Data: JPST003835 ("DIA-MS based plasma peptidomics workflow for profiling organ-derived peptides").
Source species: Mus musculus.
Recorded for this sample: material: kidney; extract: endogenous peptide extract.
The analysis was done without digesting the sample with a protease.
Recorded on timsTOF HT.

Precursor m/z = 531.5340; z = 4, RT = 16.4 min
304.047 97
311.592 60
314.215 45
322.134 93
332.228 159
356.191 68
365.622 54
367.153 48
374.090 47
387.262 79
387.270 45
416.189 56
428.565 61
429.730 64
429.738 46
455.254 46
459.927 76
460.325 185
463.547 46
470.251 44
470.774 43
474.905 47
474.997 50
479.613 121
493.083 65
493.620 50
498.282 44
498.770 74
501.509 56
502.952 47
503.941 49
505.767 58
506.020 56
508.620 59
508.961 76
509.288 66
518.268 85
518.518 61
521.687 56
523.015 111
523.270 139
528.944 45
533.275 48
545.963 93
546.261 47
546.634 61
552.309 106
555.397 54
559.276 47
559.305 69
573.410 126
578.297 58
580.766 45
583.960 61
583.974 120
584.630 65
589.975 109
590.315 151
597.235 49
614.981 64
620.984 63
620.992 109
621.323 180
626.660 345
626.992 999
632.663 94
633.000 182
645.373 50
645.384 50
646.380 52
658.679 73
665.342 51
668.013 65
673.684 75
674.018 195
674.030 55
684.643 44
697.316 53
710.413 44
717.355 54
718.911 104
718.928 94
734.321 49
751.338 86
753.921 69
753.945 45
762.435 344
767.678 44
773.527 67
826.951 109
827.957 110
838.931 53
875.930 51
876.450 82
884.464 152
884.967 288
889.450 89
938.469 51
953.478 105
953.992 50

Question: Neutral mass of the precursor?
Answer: Taking the proton mass 1.00728 off the m/z and then multiplying by 4 gives 2122.107 Da.

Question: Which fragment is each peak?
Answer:
ion	m/z
y3 +GKK	332.228
y4 +K	460.325
y5 +I	573.410
y7 +SL	773.527
y7 2+	387.262
y12 2+	645.384
y13 2+ +F	718.911
y13 3+	479.613
y14 2+ +S	762.435
y14 3+	508.620
y15 2+ +E	826.951
y16 2+ +D	884.464
y16 3+	589.975
y17 3+ +Q	632.663
b3 +NLQ	356.191
b9 2+	546.261
y13-NH3 2+	710.413
y14-NH3 2+	753.921
int. RGSD	416.189
y16 3+ isotope	590.315
y17 3+ isotope	633.000
y16 2+ isotope	884.967

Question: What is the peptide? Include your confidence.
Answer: NLQDESFTRGSDSLIKGKK
Match probability: 99%

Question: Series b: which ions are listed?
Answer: b3 and b9.

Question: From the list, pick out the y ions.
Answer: y3, y4, y5, y7, y12, y13, y14, y15, y16 and y17.